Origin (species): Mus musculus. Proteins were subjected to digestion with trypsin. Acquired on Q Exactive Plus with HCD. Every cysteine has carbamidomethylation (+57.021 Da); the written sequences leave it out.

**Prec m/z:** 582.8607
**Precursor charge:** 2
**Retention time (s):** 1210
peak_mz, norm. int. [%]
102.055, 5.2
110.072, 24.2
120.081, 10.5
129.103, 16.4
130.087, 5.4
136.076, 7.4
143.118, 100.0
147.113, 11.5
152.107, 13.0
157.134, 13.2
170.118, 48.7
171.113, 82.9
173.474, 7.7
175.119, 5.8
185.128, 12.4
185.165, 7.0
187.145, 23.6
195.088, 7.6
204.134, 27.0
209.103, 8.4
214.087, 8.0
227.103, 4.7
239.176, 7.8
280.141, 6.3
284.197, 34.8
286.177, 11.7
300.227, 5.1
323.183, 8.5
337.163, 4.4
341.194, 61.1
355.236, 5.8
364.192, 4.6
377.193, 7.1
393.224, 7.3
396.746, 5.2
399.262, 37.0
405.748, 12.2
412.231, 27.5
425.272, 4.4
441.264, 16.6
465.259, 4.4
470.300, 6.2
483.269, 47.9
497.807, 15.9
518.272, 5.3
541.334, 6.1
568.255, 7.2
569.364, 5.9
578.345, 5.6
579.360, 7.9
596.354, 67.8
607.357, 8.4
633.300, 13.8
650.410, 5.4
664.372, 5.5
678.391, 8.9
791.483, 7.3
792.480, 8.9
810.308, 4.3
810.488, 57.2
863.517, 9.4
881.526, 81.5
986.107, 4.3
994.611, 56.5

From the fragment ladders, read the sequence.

At charge 2+, a precursor m/z of 582.8607 gives a neutral mass of 1163.707 Da.

Reading the y ions from the C-terminus, with water plus a proton (19.018) as the start:
y1 147.113: +128.095 = K
y2 204.134: +57.021 = G
y3 341.194: +137.060 = H
y4 412.231: +71.037 = A
y5 483.269: +71.038 = A
y6 596.354: +113.085 = L/I
y ion 810.488: +214.134 = possibly L/I + T (order not shown)
y ion 881.526: +71.038 = A
y ion 994.611: +113.085 = L/I
Whole peptide (MH+) minus the last y ion: 170.10 = possibly A + V, or G + L/I (order not shown)

b ions read from the N-terminal end; the starting point is a proton (1.007):
b2 171.113: +170.106 = possibly A + V, or G + L/I (order not shown)
b3 284.197: +113.084 = L/I
b4 355.236: +71.039 = A
b ion 569.364: +214.128 = possibly L/I + T (order not shown)

From these steps alone: <170.106>LA<214.128>LAAHGK. L is written for L/I.

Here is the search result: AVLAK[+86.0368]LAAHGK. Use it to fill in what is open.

170.106 Da is AV, whose residues add up to 170.106.
214.128 Da is K[+86.0368], whose residues add up to 214.132.
Whole peptide: calculated 1163.703 Da, measured 1163.707.

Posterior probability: 0.90
Fragment assignments:
* 143.118 = a2
* 171.113 = b2
* 881.526 = y8
* 596.354 = y6
* 341.194 = y3
* 810.488 = y7
* 994.611 = y9
* 483.269 = y5
* 399.262 = int(LAK[+86.0368])
* 284.197 = b3
* 412.231 = y4
* 204.134 = y2
* 110.072 = imm(H)
* 441.264 = y8 2+
* 129.103 = y1-H2O
* 497.807 = y9 2+
* 157.134 = int(LA-CO)
* 185.128 = int(LA)
* 405.748 = y7 2+
* 286.177 = int(AK[+86.0368])
* 147.113 = y1
* 323.183 = y3-H2O
* 209.103 = int(AH)
* 195.088 = int(HG)
* 393.224 = int(LAAH)
* 280.141 = int(AAH)
* 470.300 = int(AK[+86.0368]LA)
* 569.364 = b5
* 355.236 = b4
* 130.087 = y1-NH3
* 337.163 = int(AAHG)